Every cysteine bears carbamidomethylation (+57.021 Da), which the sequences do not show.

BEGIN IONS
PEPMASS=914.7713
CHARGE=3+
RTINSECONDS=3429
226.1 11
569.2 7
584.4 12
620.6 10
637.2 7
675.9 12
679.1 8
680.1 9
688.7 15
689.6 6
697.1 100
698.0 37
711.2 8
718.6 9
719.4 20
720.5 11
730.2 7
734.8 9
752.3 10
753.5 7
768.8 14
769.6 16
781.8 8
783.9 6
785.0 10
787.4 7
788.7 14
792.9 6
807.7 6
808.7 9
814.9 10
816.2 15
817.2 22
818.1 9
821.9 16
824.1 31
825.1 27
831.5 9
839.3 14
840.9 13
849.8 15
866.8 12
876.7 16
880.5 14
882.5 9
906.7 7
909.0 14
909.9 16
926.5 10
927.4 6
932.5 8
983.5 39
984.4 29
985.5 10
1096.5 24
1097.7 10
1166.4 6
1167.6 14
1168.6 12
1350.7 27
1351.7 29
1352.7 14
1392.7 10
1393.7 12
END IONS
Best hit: VEHNGVLESEAGQPQALGSSGTCSSLK [90%]
Modified residues: only the fixed ones
Precursor error: -0.2 ppm
Explained intensity: 44%
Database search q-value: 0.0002
Order not fixed by the main ion series: V1-Q13, P14-Q15, G21-K27
Matched peaks: y7 752.3; y8 839.3; y9 926.5; y10 983.5; y11 1096.5; y12 1167.6; y12^2+ 584.4; y14 1392.7; y14^2+ 697.1; b13 1350.7; b13^2+ 675.9; b15^2+ 788.7; b16^2+ 824.1; b17^2+ or y18-H2O^2+ 880.5; y9 isotope 927.4; y10 isotope 984.4; y11 isotope 1097.7; y12 isotope 1168.6; b13 isotope 1351.7

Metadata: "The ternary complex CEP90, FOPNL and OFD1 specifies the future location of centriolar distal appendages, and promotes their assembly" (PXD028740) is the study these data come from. Sample from Homo sapiens. Conditions of this sample: strain: HEK293 Flp-In T-REx; material: centrosome-nucleus complexes; extract: streptavidin pull-down (BioID). Proteolytic enzyme: trypsin. MS instrument: Orbitrap Fusion | fragmentation: CID. Fragment m/z values are accurate only to about 0.5.